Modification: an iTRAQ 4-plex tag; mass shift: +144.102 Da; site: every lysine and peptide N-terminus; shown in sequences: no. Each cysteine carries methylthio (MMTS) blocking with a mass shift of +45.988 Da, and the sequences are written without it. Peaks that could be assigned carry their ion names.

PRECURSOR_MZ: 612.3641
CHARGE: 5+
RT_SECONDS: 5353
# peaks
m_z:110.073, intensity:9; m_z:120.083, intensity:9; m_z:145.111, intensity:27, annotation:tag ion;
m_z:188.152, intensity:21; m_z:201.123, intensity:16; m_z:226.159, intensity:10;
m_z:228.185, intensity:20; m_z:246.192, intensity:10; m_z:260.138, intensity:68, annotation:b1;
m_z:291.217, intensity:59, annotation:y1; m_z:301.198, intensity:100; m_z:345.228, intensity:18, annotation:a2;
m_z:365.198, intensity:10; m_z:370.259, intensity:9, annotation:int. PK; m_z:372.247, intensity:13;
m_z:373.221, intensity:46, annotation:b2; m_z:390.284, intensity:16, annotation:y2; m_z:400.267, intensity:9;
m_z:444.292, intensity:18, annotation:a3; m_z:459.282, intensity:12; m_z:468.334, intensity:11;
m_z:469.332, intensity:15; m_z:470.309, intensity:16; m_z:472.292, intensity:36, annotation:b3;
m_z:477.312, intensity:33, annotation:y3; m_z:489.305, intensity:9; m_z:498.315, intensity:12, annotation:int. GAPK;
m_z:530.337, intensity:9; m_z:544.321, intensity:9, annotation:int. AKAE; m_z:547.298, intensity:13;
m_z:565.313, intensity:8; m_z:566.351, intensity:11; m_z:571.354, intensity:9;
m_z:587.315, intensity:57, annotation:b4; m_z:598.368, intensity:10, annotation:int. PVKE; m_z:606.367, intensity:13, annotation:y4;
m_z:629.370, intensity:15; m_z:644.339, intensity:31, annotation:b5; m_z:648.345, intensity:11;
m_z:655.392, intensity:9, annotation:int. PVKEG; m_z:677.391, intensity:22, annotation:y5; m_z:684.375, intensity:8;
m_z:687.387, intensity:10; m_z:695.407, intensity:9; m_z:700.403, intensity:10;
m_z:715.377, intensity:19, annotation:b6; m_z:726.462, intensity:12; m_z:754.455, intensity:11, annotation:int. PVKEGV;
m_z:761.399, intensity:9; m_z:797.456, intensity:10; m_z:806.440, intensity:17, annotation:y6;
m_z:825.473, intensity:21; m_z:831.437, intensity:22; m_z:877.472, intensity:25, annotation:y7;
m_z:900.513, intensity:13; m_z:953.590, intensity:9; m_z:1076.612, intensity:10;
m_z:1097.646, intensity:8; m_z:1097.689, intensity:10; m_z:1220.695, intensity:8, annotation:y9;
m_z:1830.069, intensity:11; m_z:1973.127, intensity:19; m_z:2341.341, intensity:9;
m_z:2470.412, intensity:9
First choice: DLVDGAPKPVKEGVAKAEAESVK
Chance of being right: 99%
Competing matches: n/a
Monoisotopic mass: 3056.7691 Da
Intensity explained: 50%
Bond coverage: 14 of 22
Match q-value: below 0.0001
From protein: Large ribosomal subunit protein bL12 (rplL, B5ELX1)
Residues: 93-115
Taxon: Acidithiobacillus ferrooxidans

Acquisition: The sample derives from Acidithiobacillus ferrooxidans ATCC 53993. Experimental condition: strain: ATCC 53993; material: cells; itraq mix: control (114), adapted to 100 mM CdSO4 (115), 60 min shock in 75 mM CdSO4 (116). Enzyme: trypsin. Acquisition instrument: TripleTOF 5600.